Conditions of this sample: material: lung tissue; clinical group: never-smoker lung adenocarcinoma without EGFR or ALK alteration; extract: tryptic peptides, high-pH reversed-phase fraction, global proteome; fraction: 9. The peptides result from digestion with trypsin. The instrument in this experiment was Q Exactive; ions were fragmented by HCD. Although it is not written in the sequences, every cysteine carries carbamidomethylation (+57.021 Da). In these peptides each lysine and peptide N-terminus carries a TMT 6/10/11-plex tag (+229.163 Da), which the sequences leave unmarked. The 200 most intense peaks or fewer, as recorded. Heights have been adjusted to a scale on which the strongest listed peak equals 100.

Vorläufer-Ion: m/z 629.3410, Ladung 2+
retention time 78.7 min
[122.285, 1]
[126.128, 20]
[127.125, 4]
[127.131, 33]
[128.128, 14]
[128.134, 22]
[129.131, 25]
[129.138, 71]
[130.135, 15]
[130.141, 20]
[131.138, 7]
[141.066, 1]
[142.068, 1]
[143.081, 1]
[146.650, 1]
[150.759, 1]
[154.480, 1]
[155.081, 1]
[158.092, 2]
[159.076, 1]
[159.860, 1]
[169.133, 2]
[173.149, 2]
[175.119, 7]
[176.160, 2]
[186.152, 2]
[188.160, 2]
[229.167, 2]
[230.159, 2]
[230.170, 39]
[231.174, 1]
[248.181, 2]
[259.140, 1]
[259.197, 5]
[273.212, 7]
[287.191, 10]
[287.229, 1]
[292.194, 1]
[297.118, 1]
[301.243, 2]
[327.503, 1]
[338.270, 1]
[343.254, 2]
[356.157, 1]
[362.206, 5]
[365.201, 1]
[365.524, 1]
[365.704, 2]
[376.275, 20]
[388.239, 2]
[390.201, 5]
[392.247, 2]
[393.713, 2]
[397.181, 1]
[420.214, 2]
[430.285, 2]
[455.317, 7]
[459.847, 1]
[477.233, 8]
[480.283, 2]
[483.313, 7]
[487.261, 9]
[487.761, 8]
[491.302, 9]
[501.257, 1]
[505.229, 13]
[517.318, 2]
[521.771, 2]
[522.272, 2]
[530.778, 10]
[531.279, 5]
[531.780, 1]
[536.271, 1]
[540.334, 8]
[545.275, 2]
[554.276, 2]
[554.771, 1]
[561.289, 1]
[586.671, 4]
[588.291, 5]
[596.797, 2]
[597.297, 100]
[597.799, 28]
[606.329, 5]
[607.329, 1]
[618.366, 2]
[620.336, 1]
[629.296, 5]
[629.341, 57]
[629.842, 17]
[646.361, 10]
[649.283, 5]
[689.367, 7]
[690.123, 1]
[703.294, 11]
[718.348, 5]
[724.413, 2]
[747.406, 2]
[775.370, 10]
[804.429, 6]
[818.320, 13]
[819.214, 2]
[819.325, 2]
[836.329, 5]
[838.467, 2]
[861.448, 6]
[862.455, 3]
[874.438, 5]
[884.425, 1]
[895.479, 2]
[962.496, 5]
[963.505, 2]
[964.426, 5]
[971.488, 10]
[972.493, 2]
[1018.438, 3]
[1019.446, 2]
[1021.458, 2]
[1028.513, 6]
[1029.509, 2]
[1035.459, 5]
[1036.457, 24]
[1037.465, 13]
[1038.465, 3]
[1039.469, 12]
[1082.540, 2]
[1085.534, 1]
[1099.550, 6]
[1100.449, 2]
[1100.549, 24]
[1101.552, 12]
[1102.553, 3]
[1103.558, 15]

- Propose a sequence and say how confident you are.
  GPVGPSGGGSTR (0.99)

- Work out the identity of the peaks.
  126.13: reporter
127.13: reporter
127.13: reporter
128.13: reporter
128.13: reporter
129.13: reporter
129.14: reporter
130.14: reporter
130.14: reporter
131.14: reporter
158.09: y1-NH3
175.12: y1
230.17: cleaved tag
231.17: cleaved tag isotope
259.14: y2-NH3
259.20: a1
287.19: b1
420.21: y4
455.32: a3
483.31: b3
540.33: b4
620.34: prec-H2O++
629.34: prec++
629.84: prec++ isotope
718.35: y8
724.41: b6
775.37: y9
838.47: b8
874.44: y10
895.48: b9
971.49: y11
972.49: y11 isotope

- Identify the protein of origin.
  SH3 domain and tetratricopeptide repeat-containing protein 1 (SH3TC1, Q8TE82), residues 18 to 29.

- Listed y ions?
  y1, y4, y8, y9, y10 and y11.

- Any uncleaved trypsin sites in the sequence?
  Zero missed sites.